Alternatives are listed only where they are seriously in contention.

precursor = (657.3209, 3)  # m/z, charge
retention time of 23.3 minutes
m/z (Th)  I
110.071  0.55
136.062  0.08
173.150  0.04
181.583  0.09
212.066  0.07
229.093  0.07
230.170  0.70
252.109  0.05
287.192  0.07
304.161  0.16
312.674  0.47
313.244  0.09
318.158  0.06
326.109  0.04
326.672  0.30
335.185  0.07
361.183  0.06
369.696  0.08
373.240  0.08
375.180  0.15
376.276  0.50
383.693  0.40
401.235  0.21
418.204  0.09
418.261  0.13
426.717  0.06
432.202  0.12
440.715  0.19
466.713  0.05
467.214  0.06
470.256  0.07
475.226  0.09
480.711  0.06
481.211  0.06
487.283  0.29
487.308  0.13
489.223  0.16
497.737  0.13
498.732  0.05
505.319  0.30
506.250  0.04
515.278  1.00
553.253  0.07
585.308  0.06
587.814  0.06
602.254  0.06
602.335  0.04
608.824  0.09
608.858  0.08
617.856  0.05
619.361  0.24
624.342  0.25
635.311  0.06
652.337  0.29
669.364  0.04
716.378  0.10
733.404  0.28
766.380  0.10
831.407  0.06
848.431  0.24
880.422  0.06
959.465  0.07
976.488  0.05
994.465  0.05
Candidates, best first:
  [+229.1629]-GNNHNNNQDNNEK[+229.1629], probability 99%
Elemental formula: C72[13C]8H126N26[15N]2O30 | Precursor error: +0.3 ppm | Backbone bonds with an ion: 12 of 12 | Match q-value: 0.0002 | Precursor neutral mass: 1968.941 Da | Order not fixed by the main ion series: none
Peak assignments: 110.071 immonium H | 229.093 int NN | 230.170 cleaved tag | 252.109 int NH | 287.192 b1 | 318.158 b4-NH3²⁺ | 326.672 b4²⁺ | 373.240 a2 | 375.180 b5-NH3²⁺ | 376.276 y1 | 383.693 b5²⁺ | 401.235 b2 | 432.202 b6-NH3²⁺ | 440.715 b6²⁺ | 487.283 a3 | 487.308 y2-H2O | 489.223 b7-NH3²⁺ | 497.737 b7²⁺ | 505.319 y2 | 515.278 b3 | 553.253 b8-NH3²⁺ | 602.335 y3-NH3 | 619.361 y3 | 624.342 a4 | 635.311 b4-NH3 | 652.337 b4 | 716.378 y4-NH3 | 733.404 y4 | 766.380 b5 | 831.407 y5-NH3 | 848.431 y5 | 880.422 b6 | 959.465 y6-NH3 | 976.488 y6 | 994.465 b7

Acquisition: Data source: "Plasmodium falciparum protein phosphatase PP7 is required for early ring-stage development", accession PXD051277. Sampled organism(s): Plasmodium falciparum 3D7. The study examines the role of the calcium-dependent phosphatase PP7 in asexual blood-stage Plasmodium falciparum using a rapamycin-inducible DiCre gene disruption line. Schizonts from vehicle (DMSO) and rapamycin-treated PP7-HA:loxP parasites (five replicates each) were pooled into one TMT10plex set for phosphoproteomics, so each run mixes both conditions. Sample conditions: strain: 3D7 DiCre PP7-HA:loxP; material: schizonts (saponin-lysed parasite pellet); medium: RPMI 1640 with Albumax II in human erythrocytes; extract: SMOAC phosphopeptide enrichment, basic reversed-phase fractionation; tmt channels: vehicle (DMSO) vs rapamycin-induced PP7 disruption, 5 each; fraction: fraction 4. Protease used: trypsin. Data were collected with HCD fragmentation on Orbitrap Eclipse.